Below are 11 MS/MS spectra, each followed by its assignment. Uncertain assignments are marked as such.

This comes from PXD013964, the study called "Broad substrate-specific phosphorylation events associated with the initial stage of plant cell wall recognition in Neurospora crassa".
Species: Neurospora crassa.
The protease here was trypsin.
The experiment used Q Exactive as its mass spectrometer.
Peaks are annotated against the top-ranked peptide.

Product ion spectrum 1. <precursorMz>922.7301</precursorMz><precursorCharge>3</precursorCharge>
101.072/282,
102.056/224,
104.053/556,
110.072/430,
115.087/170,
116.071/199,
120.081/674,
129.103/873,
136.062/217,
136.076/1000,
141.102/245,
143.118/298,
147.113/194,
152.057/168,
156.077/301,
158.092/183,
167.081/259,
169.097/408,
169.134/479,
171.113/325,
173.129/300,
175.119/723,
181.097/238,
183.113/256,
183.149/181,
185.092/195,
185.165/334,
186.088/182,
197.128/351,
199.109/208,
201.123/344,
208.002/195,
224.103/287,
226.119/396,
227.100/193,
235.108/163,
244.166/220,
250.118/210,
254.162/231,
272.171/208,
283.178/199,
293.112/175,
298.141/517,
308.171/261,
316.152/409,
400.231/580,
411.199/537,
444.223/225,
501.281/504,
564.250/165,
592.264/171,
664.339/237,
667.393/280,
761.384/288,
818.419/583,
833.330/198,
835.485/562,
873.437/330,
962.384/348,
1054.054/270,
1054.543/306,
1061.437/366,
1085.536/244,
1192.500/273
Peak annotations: 136.076 (Imm-Y); 175.119 (y1); 818.419 (y7); 400.231 (y3); 104.053 (Imm-M); 501.281 (y4); 1061.437 (b9); 962.384 (b8); 101.072 (Imm-Q); 1192.500 (b10); 1085.536 (y10-98); 664.339 (y5); 254.162 (b2); 444.223 (y8-98(2+)); 102.056 (Imm-E); 833.330 (b7); 158.092 (y1-17); 592.264 (y10(2+))
Peptide call: RPEGYDDEVMVYEPTS(ph)PGYTPQR
How sure: 95%

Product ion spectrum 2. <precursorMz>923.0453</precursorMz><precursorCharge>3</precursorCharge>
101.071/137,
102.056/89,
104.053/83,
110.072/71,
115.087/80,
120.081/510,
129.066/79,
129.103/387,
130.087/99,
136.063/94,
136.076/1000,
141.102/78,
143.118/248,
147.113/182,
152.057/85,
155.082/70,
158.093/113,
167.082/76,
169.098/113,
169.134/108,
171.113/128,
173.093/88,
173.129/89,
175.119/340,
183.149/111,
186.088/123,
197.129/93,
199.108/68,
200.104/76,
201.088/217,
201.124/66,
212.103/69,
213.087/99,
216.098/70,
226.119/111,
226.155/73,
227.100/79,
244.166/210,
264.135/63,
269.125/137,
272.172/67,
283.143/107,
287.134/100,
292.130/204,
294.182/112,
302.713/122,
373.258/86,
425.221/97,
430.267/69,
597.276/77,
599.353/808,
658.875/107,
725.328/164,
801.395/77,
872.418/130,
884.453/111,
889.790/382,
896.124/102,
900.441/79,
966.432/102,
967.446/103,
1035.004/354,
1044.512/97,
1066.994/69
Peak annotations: 136.076 (Imm-Y); 120.081 (Imm-F); 129.103 (y1-18); 292.130 (b3); 147.113 (y1); 725.328 (y7); 101.071 (a2); 186.088 (internal GAG); 294.182 (y2); 130.087 (y1-17); 425.221 (y3); 102.056 (Imm-E); 104.053 (Imm-M); 129.066 (b2); 597.276 (y5); 264.135 (a3)
Peptide call: AGYFGSNDVDARS(ph)EAGT(ph)AIGAGDMFK
How sure: 45%
Alternatives: AGYFGS(ph)NDVDARSEAGT(ph)AIGAGDMFK (prob. 35%); AGYFGS(ph)NDVDARS(ph)EAGTAIGAGDMFK (prob. 10%)
The peaks do not settle the modification site.

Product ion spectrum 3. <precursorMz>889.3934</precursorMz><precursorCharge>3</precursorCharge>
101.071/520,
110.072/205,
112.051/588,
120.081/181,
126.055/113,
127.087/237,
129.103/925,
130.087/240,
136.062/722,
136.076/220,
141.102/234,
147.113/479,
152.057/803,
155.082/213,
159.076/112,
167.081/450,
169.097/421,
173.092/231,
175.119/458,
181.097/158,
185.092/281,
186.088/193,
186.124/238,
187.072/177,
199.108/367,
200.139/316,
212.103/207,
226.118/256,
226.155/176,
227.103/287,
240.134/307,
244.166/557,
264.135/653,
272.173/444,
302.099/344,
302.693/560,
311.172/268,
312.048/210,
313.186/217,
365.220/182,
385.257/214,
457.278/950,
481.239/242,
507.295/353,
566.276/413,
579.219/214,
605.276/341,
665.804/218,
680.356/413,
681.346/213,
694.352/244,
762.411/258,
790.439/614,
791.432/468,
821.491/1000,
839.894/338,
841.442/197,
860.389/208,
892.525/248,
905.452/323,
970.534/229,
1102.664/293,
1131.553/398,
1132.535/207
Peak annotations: 129.103 (y1-18); 101.071 (Imm-Q); 147.113 (y1); 169.097 (b2-98); 566.276 (y11(2+)); 1131.553 (y11); 905.452 (y9); 130.087 (y1-17); 110.072 (Imm-H)
Peptide call: VS(ph)PTSTGHQEGTTTAPEGGGTTWAQK
How sure: 50%
Alternatives: something unlisted (prob. 50%)

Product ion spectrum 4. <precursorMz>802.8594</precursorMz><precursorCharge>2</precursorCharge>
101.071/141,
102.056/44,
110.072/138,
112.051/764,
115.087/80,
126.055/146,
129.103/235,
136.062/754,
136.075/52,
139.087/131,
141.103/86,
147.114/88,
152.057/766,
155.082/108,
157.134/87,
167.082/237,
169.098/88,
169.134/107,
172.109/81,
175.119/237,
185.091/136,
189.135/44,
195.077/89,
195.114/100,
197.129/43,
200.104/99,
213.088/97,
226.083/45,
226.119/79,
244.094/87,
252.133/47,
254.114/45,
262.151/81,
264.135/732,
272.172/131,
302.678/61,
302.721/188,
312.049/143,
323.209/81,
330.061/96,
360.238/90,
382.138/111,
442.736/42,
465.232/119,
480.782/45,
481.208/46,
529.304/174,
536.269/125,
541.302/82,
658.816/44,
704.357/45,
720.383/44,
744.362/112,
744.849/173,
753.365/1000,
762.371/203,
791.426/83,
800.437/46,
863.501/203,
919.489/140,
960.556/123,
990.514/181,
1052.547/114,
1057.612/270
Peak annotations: 129.103 (y1-18); 990.514 (y12); 919.489 (y11); 536.269 (y6); 465.232 (y5); 147.114 (y1); 244.094 (b3-98); 791.426 (y9); 720.383 (y8)
Peptide call: S(ph)SSSSVAGAAALAGSSSK
How sure: 45%
Alternatives: SSSSS(ph)VAGAAALAGSSSK (prob. 15%); SSSS(ph)SVAGAAALAGSSSK (prob. 10%); SSS(ph)SSVAGAAALAGSSSK (prob. 10%); something unlisted (prob. 20%)
The peaks do not settle the modification site.

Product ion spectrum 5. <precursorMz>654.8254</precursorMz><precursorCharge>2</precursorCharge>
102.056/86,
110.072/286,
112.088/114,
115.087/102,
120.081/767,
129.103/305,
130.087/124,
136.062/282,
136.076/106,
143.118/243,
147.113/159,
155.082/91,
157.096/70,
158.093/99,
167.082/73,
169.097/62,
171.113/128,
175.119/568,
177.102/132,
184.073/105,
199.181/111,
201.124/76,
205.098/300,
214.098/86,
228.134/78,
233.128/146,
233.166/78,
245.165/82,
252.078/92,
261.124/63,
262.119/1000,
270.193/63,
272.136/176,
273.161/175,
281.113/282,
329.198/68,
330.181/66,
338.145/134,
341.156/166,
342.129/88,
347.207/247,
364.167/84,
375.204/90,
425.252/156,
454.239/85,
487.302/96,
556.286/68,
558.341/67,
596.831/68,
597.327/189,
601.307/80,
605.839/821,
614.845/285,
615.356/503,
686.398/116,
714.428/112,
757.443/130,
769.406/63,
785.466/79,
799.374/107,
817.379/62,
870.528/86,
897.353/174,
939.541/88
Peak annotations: 605.839 (prec-98(2+)); 120.081 (Imm-F); 175.119 (y1); 272.136 (b2); 341.156 (b3-98); 425.252 (y4-17); 757.443 (y7); 686.398 (y6); 112.088 (Imm-R-17); 158.093 (y1-17); 939.541 (y9-98); 870.528 (y8); 454.239 (b4-98); 270.193 (y2-18); 769.406 (b7-98)
Peptide call: RDS(ph)IAPFPGLR
How sure: 99%

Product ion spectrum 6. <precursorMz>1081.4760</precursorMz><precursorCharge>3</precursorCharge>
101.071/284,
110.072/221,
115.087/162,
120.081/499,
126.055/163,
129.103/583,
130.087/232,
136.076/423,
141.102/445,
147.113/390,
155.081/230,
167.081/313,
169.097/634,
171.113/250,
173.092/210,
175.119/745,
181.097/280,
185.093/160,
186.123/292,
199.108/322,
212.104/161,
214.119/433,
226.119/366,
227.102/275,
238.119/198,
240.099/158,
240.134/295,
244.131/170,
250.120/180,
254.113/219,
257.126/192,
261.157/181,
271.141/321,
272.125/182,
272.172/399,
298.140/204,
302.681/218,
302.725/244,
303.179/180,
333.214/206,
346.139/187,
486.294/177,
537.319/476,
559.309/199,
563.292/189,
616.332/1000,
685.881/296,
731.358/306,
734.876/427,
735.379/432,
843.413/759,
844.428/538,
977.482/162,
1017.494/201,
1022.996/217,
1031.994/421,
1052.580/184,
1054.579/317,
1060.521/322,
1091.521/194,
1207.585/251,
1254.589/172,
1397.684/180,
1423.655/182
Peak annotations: 616.332 (y6); 169.097 (b2); 129.103 (y1-18); 120.081 (Imm-F); 141.102 (a2); 735.379 (b8); 136.076 (Imm-Y); 147.113 (y1); 1060.521 (y10); 731.358 (y7); 240.134 (b3); 101.071 (Imm-Q); 1207.585 (y11); 130.087 (y1-17); 110.072 (Imm-H); 333.214 (y3); 559.309 (y5); 1091.521 (b11); 563.292 (b6); 1423.655 (y13); 1254.589 (b12); 977.482 (b10)
Peptide call: APAVSHATNQNYAS(ph)PTESEFSELDGPESVK
How sure: 90%
Alternatives: APAVSHATNQNYASPT(ph)ESEFSELDGPESVK (prob. 5%)
The peaks do not settle the modification site.

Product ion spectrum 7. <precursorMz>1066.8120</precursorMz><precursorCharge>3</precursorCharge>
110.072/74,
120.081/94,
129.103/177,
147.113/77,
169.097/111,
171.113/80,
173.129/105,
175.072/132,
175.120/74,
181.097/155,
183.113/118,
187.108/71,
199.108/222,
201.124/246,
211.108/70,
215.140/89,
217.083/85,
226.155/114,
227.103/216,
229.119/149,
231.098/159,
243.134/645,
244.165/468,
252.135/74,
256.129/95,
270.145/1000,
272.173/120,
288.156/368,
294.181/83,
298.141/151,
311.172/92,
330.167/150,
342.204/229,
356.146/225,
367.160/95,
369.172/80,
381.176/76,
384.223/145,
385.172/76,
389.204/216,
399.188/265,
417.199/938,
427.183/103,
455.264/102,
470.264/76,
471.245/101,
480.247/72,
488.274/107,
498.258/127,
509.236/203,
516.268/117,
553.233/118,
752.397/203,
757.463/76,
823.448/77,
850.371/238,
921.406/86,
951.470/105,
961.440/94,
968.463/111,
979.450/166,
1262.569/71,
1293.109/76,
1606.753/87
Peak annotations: 270.145 (b3-18); 417.199 (b4); 243.134 (internal LE); 244.165 (y2); 288.156 (b3); 399.188 (b4-18); 201.124 (internal SL); 850.371 (y8); 342.204 (internal LEV); 356.146 (internal PEE); 199.108 (internal PE-28); 227.103 (internal PE); 389.204 (a4); 752.397 (y8-98); 129.103 (y1-18); 298.141 (internal PAE); 330.167 (internal SLE); 229.119 (internal EV); 384.223 (y4-98); 175.072 (b2); 498.258 (b5-18); 553.233 (y5); 183.113 (internal SL-18); 516.268 (b5); 226.155 (y2-18); 169.097 (internal PA); 488.274 (a5); 173.129 (internal SL-28); 427.183 (internal PEEA); 455.264 (y5-98); 311.172 (internal AAPA); 215.140 (internal LE-28); 1606.753 (y18-98); 921.406 (y9); 147.113 (y1); 1293.109 (y28-98(2+)); 110.072 (Imm-H); 211.108 (internal EV-18)
Peptide call: SSLEVPEEAGSAISHPADGNSNGAAPAEAGT(ph)PK
How sure: 90%

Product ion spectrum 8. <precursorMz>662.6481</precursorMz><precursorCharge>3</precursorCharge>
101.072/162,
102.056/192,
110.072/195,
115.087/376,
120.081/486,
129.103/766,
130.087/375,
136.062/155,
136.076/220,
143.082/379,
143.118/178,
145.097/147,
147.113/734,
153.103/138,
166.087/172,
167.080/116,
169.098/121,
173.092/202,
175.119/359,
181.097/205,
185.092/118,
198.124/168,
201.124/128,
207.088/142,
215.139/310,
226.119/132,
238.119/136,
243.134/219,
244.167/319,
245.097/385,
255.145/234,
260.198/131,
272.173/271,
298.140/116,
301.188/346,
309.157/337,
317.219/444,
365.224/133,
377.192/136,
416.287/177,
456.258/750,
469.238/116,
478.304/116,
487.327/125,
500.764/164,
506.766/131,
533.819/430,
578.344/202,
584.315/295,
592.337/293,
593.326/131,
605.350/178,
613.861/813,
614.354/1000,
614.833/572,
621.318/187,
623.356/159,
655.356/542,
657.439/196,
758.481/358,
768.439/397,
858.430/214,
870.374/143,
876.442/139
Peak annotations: 456.258 (y4); 655.356 (y6); 120.081 (Imm-F); 768.439 (y7); 175.119 (y1); 584.315 (y5); 272.173 (y2); 255.145 (y2-17); 110.072 (Imm-H); 621.318 (b6-98); 143.118 (a2); 101.072 (Imm-Q); 876.442 (b9-98); 153.103 (b2-18); 377.192 (b4-98); 506.766 (y9(2+))
Peptide call: AVS(ph)HPFPASPM(ox)IAQPSPR
How sure: 85%
Alternatives: AVSHPFPAS(ph)PM(ox)IAQPSPR (prob. 15%)
The peaks do not settle the modification site.

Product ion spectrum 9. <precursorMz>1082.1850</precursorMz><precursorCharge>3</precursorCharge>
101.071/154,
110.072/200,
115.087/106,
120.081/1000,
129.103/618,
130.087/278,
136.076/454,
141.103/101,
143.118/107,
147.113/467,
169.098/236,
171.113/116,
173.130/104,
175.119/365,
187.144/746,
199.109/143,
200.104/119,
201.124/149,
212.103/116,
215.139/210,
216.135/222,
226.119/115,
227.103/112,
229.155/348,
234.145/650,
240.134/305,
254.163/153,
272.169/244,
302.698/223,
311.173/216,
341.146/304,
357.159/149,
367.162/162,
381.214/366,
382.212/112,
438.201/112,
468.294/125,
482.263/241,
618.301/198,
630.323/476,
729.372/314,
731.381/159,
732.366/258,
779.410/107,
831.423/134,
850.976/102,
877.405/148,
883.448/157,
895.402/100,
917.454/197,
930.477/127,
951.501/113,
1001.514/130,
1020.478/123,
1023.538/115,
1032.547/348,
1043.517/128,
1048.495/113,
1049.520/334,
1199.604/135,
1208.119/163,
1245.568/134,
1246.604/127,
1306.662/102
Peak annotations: 120.081 (Imm-F); 187.144 (a2); 234.145 (y2); 129.103 (y1-18); 147.113 (y1); 136.076 (Imm-Y); 381.214 (y3); 1049.520 (prec-98(3+)); 130.087 (y1-17); 732.366 (y6); 482.263 (y4); 216.135 (y2-18); 215.139 (b2); 1208.119 (b23-98(2+)); 199.109 (internal PE-28); 1199.604 (b22(2+)); 1245.568 (y11); 1020.478 (y18(2+)); 171.113 (internal IG); 951.501 (b18-98(2+)); 227.103 (internal PE); 143.118 (internal IG-28)
Peptide call: TIGLDSS(ph)PVRVPSRVPEEPETADSYTFSK
How sure: 55%
Alternatives: TIGLDS(ph)SPVRVPSRVPEEPETADSYTFSK (prob. 30%); something unlisted (prob. 15%)
The peaks do not settle the modification site.

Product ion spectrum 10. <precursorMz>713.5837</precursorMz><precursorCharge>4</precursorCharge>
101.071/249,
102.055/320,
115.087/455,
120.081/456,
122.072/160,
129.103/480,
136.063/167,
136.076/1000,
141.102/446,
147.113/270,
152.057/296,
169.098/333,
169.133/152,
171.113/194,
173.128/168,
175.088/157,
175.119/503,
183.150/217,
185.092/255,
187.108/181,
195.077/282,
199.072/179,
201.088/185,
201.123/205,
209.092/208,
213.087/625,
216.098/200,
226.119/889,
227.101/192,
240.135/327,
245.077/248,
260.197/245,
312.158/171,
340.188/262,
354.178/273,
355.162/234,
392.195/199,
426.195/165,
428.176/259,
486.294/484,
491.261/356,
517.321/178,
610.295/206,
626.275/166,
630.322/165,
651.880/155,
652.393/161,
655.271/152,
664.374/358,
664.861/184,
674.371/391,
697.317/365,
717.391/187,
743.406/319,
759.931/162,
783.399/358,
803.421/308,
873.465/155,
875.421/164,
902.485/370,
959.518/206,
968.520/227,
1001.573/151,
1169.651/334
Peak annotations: 486.294 (y4); 129.103 (y1-18); 674.371 (y6); 902.485 (y8); 697.317 (b8-98); 169.098 (b2-98); 240.135 (b3-98); 102.055 (Imm-E); 803.421 (y7); 147.113 (y1); 340.188 (internal PEL); 428.176 (internal PDSQ); 101.071 (Imm-Q); 260.197 (y2); 355.162 (b4-98); 626.275 (b7-98); 426.195 (b5-98)
Peptide call: S(ph)VADAAEAVETVAEPDSQVVESTPELK
How sure: 80%
Alternatives: something unlisted (prob. 20%)

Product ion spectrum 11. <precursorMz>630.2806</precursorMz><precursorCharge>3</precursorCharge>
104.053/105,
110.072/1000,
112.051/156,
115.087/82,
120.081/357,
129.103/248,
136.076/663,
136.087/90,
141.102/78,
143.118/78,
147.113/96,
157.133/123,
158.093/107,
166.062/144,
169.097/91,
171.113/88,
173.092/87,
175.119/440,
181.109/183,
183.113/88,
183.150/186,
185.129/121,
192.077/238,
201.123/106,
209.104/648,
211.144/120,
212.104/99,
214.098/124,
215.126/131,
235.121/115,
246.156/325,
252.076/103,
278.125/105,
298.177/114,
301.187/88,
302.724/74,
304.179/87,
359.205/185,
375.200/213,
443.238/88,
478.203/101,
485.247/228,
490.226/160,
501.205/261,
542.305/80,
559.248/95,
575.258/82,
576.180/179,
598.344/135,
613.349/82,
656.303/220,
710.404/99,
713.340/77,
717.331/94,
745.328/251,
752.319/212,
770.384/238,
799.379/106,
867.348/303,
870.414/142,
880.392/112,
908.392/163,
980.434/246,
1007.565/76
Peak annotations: 136.076 (Imm-Y); 175.119 (y1); 120.081 (Imm-F); 501.205 (b4); 745.328 (b6); 770.384 (y8-98); 485.247 (y5-98); 359.205 (y3); 908.392 (b7); 880.392 (a7); 158.093 (y1-17); 717.331 (a6)
Peptide call: NRDDPFYIGDLGS(ph)PSR
How sure: 98%